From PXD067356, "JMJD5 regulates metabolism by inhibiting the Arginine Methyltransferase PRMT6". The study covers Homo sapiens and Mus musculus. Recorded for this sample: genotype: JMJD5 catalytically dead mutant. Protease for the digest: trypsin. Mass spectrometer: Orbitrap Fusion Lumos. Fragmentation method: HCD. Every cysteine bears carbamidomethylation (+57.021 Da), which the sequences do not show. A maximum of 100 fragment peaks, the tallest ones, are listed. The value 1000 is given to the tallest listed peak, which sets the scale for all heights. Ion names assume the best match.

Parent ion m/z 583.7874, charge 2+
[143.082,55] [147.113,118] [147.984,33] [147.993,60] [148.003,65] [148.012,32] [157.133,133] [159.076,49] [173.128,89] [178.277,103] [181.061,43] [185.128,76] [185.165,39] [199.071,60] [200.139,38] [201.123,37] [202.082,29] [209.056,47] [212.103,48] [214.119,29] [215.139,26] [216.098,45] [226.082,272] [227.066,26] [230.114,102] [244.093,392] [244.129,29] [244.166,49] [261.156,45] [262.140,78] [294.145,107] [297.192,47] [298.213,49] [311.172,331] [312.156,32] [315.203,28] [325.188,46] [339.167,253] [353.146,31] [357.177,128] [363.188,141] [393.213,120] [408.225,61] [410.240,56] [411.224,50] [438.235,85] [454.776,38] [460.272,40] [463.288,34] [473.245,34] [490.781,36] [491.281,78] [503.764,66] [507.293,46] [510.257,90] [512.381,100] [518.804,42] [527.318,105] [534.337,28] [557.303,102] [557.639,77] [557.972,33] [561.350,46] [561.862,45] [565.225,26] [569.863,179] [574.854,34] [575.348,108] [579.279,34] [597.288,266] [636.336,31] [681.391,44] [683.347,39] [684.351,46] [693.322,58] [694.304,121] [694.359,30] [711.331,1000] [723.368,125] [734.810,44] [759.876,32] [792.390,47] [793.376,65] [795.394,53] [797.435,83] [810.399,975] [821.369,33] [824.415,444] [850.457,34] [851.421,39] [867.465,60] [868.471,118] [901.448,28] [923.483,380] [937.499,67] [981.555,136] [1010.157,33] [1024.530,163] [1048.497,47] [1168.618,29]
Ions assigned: {"y6": 711.331, "y7": 810.399, "b2": 244.093, "y8": 923.483, "b2-H2O": 226.082, "y5": 597.288, "b3-H2O": 339.167, "y3": 363.188, "b3": 357.177, "y6-NH3": 694.304, "y1": 147.113, "y4": 510.257, "b4-H2O": 438.235, "y2": 262.140, "y7-NH3": 793.376, "y6-H2O": 693.322, "y7-H2O": 792.390, "a2": 216.098, "y5-H2O": 579.279, "internal NS": 202.082, "y2-H2O": 244.129, "internal VN": 214.119, "b2-NH3": 227.066}
Peptide call: ENIVNSFTDK
Conf.: very strong
Theoretical neutral mass: 1165.5615 Da
Backbone bonds with an ion: 8 of 9
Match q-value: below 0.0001
Taxon: Homo sapiens
Measured neutral mass: 1165.560 Da